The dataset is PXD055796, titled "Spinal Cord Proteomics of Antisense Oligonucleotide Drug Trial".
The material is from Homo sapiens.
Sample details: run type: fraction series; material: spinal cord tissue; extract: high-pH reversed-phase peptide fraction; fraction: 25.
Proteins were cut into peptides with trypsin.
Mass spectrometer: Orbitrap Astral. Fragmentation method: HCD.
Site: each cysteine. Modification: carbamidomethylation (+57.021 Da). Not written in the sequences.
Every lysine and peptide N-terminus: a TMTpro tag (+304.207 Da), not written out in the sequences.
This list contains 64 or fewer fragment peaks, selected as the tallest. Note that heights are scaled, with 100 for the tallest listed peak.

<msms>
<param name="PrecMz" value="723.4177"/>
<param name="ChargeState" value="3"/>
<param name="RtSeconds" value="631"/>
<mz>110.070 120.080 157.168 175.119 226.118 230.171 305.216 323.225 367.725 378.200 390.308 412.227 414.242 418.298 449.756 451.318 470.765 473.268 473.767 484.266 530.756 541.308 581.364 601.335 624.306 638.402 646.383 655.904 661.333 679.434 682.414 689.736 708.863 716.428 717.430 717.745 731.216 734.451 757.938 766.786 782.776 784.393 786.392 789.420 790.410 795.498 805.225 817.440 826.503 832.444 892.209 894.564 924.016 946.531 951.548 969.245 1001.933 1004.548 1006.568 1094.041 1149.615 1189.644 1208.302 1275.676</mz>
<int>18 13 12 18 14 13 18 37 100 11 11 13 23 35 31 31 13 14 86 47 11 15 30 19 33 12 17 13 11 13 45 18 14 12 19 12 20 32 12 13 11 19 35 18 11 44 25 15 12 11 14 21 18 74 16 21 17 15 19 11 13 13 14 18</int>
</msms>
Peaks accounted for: 451.318 is y1 +K | 679.434 is y3 +EV | 826.503 is y4 +F | 418.298 is b1 +L | 414.242 is b5^2 | 449.756 is b6^2 +A | 484.266 is b7-H2O^2 | 541.308 is b8-NH3^2 | 390.308 is a1 | 717.745 is precursor-NH3^3 | 110.070 is H immonium | 120.080 is F immonium | 305.216 is whole tag
Candidate peptides:
#1 LGHTNASIMLFEVK: highly likely
Mods: only the fixed ones | Molecular formula: C86[13C]14H164N20[15N]4O26S | Theoretical neutral mass: 2167.2320 Da | Precursor error: -0.4 ppm | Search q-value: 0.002 | Protein's organism: Homo sapiens | Observed mass: 2167.231 Da